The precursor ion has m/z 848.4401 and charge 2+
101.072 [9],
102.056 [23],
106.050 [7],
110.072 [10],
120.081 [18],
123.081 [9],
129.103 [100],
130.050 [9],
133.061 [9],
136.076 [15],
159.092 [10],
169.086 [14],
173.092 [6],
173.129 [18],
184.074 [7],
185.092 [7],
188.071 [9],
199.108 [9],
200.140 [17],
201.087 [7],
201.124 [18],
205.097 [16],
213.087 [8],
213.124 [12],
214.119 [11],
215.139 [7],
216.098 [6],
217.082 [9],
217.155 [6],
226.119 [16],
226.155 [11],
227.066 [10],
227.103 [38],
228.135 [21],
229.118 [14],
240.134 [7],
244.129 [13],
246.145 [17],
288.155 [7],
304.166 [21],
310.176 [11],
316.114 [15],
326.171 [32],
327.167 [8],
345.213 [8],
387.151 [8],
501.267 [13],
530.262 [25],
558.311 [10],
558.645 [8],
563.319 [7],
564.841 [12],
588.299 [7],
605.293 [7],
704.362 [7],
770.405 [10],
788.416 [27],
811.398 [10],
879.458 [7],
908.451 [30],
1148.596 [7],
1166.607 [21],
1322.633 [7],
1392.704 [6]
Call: SLSPKSTSPPPSPEVW
Certainty: very likely, 90%
Chemical formula: C77H118N18O25
Calculated monoisotopic mass: 1694.8516 Da
Precursor mass error: +8.3 ppm
Cleavages seen: 7 of 15
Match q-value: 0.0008
Protein match: Dematin (Dmtn, Q9WV69)
Position in protein: 85-100
What each peak is: int(PEV) (326.171); y8 (908.451); b8 (788.416); y4 (530.262); imm E (102.056); b12 (1166.607); y2 (304.166); b2 (201.124); a2 (173.129); y1 (205.097); int(PKSTS) (501.267); y7 (811.398); b8-H2O (770.405); imm W (159.092); b3 (288.155); b12-H2O (1148.596); int(PPPSPE) (605.293); b14 (1392.704)

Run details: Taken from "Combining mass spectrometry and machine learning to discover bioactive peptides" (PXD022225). The material is from Mus musculus. Experimental condition: material: brain; strain: C57BL/KS; genotype: Lepr db/+; health: lean control; time: age 15 weeks. Protease: none. Fragmentation: HCD.